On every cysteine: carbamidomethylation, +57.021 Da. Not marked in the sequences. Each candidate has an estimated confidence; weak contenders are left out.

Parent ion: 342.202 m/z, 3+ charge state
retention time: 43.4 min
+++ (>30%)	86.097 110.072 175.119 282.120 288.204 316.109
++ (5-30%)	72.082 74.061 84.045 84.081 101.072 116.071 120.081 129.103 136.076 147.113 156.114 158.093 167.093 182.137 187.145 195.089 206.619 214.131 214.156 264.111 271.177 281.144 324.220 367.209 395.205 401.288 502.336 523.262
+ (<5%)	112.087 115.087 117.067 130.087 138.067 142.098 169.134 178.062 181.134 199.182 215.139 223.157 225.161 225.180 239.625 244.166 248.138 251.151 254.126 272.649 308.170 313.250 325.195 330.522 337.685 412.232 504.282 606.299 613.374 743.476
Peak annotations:
y1 +R 175.119
y2 +L 288.204
y3 +L 401.288
y4 +T 502.336
y6 +IQ 743.476
b3 +SGH 282.120
b4 +I 395.205
b5 +Q 523.262
y1-NH3 158.093
y2-NH3 271.177
y5-NH3 613.374
b3-H2O 264.111
b6-H2O 606.299
a2 117.067
a3 254.126
a4 367.209
int GH-CO 167.093
int TL-CO 187.145
int GH 195.089
int TL 215.139
int HI-CO 223.157
int HI 251.151
int GHI 308.170
imm T 74.061
imm Q-NH3 84.045
imm L/I 86.097
imm Q 101.072
imm H 110.072
imm R-NH3 112.087
Peptide call: SGHIQTLLR (prob. 99%)
PTMs: none
Elemental formula: C44H77N15O13
Calculated monoisotopic mass: 1023.5825 Da
Backbone bonds with an ion: 6 of 8
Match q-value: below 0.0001
Taxon: Mus musculus
Measured neutral mass: 1023.584 Da
Residues the ladder does not order: S1-H3

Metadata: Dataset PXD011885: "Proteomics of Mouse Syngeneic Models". Material from Mus musculus was analysed. Recorded for this sample: strain: A20; tumor type: B cell lymphoma; extract: membrane-enriched fraction. Protein cleavage by trypsin. Note that the data were acquired on Q Exactive with HCD fragmentation.